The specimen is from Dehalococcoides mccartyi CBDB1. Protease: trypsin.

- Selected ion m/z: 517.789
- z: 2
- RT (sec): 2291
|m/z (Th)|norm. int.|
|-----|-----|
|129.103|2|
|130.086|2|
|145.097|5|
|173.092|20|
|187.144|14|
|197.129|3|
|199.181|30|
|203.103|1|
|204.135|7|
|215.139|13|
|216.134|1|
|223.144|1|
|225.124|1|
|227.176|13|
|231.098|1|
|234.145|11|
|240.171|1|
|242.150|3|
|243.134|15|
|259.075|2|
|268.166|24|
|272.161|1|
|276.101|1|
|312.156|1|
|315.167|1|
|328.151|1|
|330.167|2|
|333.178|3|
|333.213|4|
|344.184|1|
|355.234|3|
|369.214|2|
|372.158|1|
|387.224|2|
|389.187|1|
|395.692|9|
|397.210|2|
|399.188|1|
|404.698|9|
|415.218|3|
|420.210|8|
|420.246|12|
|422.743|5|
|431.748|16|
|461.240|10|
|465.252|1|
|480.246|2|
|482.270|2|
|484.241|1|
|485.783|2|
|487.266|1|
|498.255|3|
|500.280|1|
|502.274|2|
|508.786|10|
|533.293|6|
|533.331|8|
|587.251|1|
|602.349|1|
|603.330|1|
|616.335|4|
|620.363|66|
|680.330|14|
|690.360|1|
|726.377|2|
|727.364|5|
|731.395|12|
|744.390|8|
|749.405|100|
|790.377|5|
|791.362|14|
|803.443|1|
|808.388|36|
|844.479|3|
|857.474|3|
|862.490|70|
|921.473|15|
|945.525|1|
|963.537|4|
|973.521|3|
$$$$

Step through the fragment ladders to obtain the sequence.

The precursor, m/z 517.789 with charge state 2+, has neutral mass 1033.563 Da.

y series, reading in from the C-terminus, initial value water plus a proton (19.018):
y2 234.145: +215.127 = a mass that would fit K + S
y3 333.213: +99.068 = V
y4 420.246: +87.033 = S
y5 533.331: +113.085 = L/I
y6 620.363: +87.032 = S
y7 749.405: +129.042 = E
y8 862.490: +113.085 = L/I
y9 963.537: +101.047 = T
MH+ minus the last y ion: 71.03 = A

Stepping through the b ions from the N-terminus, beginning from a proton (1.007):
b2 173.092: +172.085 = a mass that would fit A + T
b4 415.218: +242.126 = a mass that would fit E + L/I, or K + N

So far the sequence reads ATLESLSV(215.127 Da), with masses in place of the unread parts. L = Leu or Ile.

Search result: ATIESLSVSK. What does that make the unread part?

215.127: SK, 215.127 by calculation
Peptide mass: 1033.566 Da (calculated).

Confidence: confident
What each peak is: 129.103 is y1-H2O, 130.086 is y1-NH3, 145.097 is a2, 173.092 is b2, 187.144 is int TI-CO, 197.129 is int TI-H2O, 215.139 is int TI, 216.134 is y2-H2O, 225.124 is int IE-H2O, 234.145 is y2, 243.134 is int IE, 268.166 is b3-H2O, 312.156 is int IES-H2O, 330.167 is int IES, 333.213 is y3, 344.184 is int TIE, 387.224 is a4, 397.210 is b4-H2O, 415.218 is b4, 420.246 is y4, 422.743 is y8-H2O++, 431.748 is y8++, 482.270 is y9++, 484.241 is b5-H2O, 508.786 is prec-H2O++, 533.331 is y5, 602.349 is y6-H2O, 603.330 is y6-NH3, 620.363 is y6, 731.395 is y7-H2O, 749.405 is y7, 844.479 is y8-H2O, 862.490 is y8, 945.525 is y9-H2O, 963.537 is y9
Probable second peptide in the scan: ILQM(+15.99)LSEGK, 2+, precursor 517.78. Ions: 204.135 is y2, 227.176 is b2, 333.178 is y3, 355.234 is b3, 420.210 is y4, 502.274 is b4, 533.293 is y5, 680.330 is y6, 808.388 is y7, 921.473 is y8